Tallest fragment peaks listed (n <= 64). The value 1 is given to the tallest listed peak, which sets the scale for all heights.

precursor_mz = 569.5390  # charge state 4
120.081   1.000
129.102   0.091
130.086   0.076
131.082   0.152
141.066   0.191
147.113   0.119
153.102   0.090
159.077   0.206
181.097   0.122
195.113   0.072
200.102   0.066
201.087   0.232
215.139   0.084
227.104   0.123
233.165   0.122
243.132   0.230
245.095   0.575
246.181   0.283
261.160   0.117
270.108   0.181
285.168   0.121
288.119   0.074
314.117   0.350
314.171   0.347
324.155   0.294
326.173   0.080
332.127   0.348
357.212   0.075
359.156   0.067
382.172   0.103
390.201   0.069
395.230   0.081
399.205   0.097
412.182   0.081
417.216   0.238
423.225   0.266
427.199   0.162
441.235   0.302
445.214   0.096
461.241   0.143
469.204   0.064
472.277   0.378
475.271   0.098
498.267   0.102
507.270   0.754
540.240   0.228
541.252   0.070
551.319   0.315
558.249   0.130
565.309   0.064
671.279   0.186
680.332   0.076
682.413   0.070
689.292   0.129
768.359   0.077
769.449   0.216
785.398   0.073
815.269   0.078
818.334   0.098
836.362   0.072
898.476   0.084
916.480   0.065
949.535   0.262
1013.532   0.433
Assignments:
147.113  y1
246.181  y2
472.277  y4
285.168  y5²⁺
682.413  y6
769.449  y7
916.480  y8
1013.532  y9
507.270  y9²⁺
159.077  b2
288.119  b3
359.156  b4
558.249  b7
689.292  b8
836.362  b9
129.102  y1-H2O
130.086  y1-NH3
357.212  y3-H2O
551.319  y5-H2O
898.476  y8-H2O
949.535  y9-CH4SO
475.271  y9-CH4SO²⁺
498.267  y9-H2O²⁺
141.066  b2-H2O
270.108  b3-H2O
412.182  b5-H2O
469.204  b6-H2O
540.240  b7-H2O
671.279  b8-H2O
131.082  a2
195.113  internal-PP
200.102  internal-AAG
201.087  internal-EA
215.139  internal-LE-CO
227.104  internal-PE
233.165  internal-FL-CO
243.132  internal-LE
245.095  internal-PM[Oxidation]
261.160  internal-FL
314.117  internal-PM[Oxidation]S-H2O
314.171  internal-LEA
324.155  internal-PPE
326.173  internal-PEV
332.127  internal-PM[Oxidation]S
390.201  internal-FLE
395.230  internal-SIPP
423.225  internal-PPEV
445.214  internal-IPM[Oxidation]S
461.241  internal-FLEA
120.081  Imm-F
Possible sequences:
1) GTEAAGAMFLEAIPM[Oxidation]SIPPEVK (prob. 99%)
PTMs: oxidation on M15; Formula: C101H163N23O32S2; Theoretical neutral mass: 2274.1276 Da; Mass error: -0.3 ppm; Explained intensity: 86%; Bond coverage: 14 of 21; Source protein: Alpha-1-antitrypsin (SERPINA1, P01009); Location: 368-389; Taxon: Homo sapiens; Measured neutral mass: 2274.127 Da; Residues the ladder does not order: G1-T2, A5-A7, L10-I13, P19-E20

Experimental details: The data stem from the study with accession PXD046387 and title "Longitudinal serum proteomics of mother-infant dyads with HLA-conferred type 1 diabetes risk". The sample comes from Homo sapiens. Peptides were produced with trypsin as the protease. These are HCD spectra acquired on Q Exactive HF.